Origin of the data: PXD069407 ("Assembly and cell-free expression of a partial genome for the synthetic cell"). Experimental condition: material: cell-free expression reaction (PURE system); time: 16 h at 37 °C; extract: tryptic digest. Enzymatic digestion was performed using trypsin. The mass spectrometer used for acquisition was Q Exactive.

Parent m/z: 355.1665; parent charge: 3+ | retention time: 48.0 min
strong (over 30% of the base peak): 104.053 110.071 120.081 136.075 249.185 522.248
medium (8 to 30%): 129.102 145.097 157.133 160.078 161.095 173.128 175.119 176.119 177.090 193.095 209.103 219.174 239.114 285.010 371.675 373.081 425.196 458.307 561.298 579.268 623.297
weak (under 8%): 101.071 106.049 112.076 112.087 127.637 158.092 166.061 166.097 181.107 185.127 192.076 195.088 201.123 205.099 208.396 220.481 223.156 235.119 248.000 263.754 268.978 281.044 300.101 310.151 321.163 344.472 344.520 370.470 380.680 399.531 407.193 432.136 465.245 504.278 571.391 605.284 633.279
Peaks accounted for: 175.119 is y1 +R | 425.196 is y3 +CF | 522.248 is y4 +P | 623.297 is y5 +T | 380.680 is y6++ +H | 158.092 is y1-NH3 | 605.284 is y5-H2O | 371.675 is y6-H2O++ | 407.193 is y7-H2O++ | 205.099 is a2 | 181.107 is internal AH-CO | 209.103 is internal AH | 239.114 is internal HT | 310.151 is internal TAH | 104.053 is imm(M) | 110.071 is imm(H) | 112.087 is imm(R-NH3) | 120.081 is imm(F)
Candidate: MTAHTPCFR
Probability correct: 99%
Also possible: none close
Elemental formula: C45H70N14O12S2
Monoisotopic mass: 1062.4739 Da
Error: +3.5 ppm
Intensity explained: 47%
Bonds covered: 5 of 8
Source protein: Serine--tRNA ligase (serS, P0A8L3)
Observed mass: 1062.478 Da
Residues the ladder does not order: M1-A3, C7-F8